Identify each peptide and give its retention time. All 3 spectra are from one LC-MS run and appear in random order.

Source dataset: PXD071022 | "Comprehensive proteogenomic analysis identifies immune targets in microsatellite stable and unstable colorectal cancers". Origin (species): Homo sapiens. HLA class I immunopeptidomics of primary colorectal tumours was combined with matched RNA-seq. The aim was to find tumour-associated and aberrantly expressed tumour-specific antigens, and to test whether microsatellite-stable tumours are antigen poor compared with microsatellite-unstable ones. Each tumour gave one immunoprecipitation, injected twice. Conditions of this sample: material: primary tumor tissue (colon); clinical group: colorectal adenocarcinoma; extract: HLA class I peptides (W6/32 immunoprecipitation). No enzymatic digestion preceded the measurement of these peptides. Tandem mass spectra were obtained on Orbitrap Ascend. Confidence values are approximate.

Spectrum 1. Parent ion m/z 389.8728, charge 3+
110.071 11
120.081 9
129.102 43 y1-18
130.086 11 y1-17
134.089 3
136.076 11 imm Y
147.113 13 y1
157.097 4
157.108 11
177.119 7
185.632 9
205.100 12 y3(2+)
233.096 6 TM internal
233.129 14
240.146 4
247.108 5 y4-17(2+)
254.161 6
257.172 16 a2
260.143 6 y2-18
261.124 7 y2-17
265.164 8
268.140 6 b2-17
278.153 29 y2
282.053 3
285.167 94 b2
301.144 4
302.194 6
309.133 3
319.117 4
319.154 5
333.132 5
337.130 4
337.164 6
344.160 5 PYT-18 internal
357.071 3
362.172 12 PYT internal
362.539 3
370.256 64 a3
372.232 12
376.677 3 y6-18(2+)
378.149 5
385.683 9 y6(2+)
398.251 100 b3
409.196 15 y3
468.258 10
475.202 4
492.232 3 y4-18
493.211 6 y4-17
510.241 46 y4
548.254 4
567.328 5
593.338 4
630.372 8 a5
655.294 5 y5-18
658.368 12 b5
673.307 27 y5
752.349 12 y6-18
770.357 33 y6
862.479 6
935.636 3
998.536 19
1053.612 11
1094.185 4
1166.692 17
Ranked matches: {"RQIPYTMMK": "confident"}
Recorded at 49.4 min

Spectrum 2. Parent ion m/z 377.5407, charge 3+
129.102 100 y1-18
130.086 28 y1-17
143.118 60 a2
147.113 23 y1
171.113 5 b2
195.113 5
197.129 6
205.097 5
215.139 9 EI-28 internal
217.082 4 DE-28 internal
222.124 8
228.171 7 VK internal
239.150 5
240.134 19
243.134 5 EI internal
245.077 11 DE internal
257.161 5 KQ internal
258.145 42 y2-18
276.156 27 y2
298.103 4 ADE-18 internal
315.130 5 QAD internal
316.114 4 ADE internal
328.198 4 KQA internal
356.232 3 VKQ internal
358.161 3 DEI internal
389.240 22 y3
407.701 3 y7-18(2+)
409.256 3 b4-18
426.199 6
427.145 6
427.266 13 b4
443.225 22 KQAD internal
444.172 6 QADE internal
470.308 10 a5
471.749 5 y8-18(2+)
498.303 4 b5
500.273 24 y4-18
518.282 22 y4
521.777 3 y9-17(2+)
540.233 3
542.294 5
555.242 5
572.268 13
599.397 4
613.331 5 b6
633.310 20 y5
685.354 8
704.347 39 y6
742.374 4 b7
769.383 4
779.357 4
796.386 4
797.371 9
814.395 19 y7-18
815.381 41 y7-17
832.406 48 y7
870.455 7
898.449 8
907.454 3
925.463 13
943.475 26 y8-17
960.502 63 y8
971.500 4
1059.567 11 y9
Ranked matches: {"AVKQADEIEK": "confident"}
Recorded at 17.5 min

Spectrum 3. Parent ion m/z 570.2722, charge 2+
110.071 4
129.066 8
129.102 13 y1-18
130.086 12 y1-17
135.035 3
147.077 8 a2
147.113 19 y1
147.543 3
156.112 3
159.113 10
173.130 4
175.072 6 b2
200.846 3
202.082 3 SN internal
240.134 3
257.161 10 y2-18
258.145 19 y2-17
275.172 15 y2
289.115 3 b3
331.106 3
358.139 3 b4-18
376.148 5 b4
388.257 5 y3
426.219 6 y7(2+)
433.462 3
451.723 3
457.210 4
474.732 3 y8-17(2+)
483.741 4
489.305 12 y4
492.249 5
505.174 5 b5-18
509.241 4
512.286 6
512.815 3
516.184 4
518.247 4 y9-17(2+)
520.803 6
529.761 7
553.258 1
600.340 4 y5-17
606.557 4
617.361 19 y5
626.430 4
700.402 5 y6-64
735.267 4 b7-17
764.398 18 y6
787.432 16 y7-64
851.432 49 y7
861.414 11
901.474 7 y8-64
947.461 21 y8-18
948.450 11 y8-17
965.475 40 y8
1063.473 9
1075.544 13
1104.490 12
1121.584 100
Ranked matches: {"SSNSM(+15.99)QTIQK": "confident"}
Recorded at 11.7 min